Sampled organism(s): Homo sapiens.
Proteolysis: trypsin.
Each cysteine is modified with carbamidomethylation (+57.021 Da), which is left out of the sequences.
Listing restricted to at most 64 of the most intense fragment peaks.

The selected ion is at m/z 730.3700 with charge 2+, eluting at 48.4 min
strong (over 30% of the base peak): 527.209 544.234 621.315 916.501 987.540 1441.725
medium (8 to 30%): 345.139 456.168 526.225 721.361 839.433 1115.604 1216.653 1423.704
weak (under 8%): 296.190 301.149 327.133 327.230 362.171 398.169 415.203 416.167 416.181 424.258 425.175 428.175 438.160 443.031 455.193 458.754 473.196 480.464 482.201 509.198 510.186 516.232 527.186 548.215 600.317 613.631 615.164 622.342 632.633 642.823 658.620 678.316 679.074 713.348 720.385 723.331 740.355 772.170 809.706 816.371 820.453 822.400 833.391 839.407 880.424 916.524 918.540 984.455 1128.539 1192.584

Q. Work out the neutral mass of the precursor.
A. It is 1458.725 Da, since (m/z − 1.00728) × 2 gives that value.

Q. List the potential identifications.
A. QDTQAPVVPYWR, firm

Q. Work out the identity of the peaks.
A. 301.149 -> internal TQA; 327.133 -> b3-H2O+; 345.139 -> b3+; 455.193 -> b4-H2O+; 456.168 -> b4-NH3+; 458.754 -> y7++; 473.196 -> b4+; 526.225 -> b5-H2O+; 527.209 -> b5-NH3+; 544.234 -> b5+; 600.317 -> y10-NH3++; 621.315 -> y4+; 720.385 -> y5+; 721.361 -> p-H2O++; 723.331 -> b7-NH3+; 740.355 -> b7+; 822.400 -> b8-NH3+; 839.433 -> b8+; 916.501 -> y7+; 987.540 -> y8+; 1115.604 -> y9+; 1216.653 -> y10+

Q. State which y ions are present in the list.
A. y4, y5, y7, y8, y9 and y10.

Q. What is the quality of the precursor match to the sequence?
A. The calculated m/z is 730.3701, so the error is -0.1 ppm.